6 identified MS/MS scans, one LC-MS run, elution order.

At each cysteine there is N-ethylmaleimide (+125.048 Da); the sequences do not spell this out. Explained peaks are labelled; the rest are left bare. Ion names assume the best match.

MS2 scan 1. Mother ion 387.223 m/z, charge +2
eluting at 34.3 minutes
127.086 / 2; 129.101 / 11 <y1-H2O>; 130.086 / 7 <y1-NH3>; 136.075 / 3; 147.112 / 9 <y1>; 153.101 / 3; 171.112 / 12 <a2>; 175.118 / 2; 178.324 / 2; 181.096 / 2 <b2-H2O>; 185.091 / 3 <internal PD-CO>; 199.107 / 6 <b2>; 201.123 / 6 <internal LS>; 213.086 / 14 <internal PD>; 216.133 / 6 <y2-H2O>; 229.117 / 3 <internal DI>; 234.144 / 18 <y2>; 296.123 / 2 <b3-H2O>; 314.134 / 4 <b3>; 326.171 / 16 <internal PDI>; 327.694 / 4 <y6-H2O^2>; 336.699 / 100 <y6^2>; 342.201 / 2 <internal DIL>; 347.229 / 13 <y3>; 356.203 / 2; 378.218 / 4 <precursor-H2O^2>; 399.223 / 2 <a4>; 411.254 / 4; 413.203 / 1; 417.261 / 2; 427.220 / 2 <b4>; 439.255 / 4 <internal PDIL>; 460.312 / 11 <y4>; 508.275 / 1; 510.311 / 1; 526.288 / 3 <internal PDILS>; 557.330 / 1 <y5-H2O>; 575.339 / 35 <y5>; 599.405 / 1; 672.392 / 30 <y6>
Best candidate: TPDILSK, 99%
PTMs: none | Bonds covered: 6 of 6

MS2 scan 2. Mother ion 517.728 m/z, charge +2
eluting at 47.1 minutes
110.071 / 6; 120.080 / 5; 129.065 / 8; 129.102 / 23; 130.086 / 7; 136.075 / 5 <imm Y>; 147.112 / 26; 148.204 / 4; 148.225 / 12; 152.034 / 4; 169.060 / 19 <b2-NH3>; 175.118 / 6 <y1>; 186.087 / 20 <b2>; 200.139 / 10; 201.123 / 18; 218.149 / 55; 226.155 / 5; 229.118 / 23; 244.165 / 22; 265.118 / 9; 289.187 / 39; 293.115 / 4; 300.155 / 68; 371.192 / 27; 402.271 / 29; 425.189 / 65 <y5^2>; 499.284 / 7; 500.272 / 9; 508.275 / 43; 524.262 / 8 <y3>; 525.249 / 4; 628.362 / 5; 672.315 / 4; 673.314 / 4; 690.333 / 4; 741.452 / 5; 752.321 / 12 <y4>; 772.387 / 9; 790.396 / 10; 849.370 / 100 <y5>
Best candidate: GQPCWYR, 90%
PTMs: only the fixed ones | Bonds covered: 4 of 6

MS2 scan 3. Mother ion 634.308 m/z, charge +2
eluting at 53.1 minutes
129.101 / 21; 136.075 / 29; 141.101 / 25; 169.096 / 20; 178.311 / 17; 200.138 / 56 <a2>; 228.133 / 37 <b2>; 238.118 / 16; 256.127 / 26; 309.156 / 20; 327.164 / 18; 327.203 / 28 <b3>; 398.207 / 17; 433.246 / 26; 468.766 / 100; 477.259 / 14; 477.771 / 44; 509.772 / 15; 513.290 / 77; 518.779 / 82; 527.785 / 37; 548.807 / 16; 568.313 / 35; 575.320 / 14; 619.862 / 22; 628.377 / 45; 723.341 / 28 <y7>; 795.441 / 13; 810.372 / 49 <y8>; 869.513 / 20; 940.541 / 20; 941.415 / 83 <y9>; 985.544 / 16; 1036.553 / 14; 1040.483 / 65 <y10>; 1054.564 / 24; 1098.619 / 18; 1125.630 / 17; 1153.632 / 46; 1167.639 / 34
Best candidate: NLVMSGFGTGER, 90%
PTMs: none | Bonds covered: 4 of 11

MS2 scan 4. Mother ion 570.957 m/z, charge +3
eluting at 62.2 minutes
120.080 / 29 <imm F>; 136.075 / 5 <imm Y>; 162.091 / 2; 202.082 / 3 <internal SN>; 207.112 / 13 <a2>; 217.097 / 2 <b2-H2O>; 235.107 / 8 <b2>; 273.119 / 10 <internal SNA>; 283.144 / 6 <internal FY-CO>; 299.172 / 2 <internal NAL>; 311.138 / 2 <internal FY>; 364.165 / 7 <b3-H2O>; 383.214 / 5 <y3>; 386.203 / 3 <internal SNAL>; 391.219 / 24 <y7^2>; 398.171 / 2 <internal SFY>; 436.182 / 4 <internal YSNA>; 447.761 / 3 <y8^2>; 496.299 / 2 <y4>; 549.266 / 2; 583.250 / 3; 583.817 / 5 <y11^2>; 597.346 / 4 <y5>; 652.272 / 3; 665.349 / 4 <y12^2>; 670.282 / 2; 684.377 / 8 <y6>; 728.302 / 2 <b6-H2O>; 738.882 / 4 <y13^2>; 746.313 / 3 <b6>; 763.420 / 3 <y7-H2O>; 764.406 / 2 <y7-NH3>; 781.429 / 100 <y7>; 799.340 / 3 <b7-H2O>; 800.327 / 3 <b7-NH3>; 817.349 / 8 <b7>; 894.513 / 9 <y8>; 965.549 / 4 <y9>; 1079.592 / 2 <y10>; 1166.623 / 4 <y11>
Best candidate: FSFYSNALPSTIHAR, 99%
PTMs: none | Bonds covered: 11 of 14

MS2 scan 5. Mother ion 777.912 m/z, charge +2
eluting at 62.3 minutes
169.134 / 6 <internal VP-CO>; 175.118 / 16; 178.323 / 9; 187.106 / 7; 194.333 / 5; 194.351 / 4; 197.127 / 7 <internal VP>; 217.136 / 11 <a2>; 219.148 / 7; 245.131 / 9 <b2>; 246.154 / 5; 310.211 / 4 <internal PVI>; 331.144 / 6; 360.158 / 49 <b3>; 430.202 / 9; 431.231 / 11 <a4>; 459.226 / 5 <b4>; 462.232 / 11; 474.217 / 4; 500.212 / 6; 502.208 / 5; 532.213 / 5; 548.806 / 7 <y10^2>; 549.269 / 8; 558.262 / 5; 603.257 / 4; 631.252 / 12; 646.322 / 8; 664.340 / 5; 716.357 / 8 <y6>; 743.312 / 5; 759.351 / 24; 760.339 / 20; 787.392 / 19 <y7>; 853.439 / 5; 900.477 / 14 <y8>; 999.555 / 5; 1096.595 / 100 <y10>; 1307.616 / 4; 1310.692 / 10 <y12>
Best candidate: LMDVPVIATEQNPK, 99%
PTMs: none | Bonds covered: 6 of 13

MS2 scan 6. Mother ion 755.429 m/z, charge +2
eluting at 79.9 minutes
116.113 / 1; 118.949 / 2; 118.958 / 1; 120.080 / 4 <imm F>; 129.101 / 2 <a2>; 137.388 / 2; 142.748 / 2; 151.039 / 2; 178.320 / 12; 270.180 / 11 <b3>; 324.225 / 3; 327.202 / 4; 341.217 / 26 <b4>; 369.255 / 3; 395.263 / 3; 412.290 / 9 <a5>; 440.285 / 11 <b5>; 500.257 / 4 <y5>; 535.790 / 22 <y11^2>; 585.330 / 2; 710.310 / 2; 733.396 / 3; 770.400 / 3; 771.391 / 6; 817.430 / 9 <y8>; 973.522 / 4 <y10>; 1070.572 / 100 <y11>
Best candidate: GVLAVPGVGFLPNGGR, 90%
PTMs: none | Bonds covered: 6 of 15

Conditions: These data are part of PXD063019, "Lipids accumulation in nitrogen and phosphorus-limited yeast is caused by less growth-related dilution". Species listed for the study: Yarrowia lipolytica and Rhodotorula toruloides. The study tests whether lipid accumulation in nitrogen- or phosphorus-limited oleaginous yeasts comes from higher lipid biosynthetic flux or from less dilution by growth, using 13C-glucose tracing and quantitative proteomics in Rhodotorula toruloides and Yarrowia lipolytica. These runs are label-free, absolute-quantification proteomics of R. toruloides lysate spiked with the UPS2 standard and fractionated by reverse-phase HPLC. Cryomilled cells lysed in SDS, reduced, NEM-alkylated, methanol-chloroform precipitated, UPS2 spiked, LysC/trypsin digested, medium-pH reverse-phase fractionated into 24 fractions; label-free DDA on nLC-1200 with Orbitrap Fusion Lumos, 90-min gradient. Proteins were proteolysed with trypsin. Dissociation method: HCD.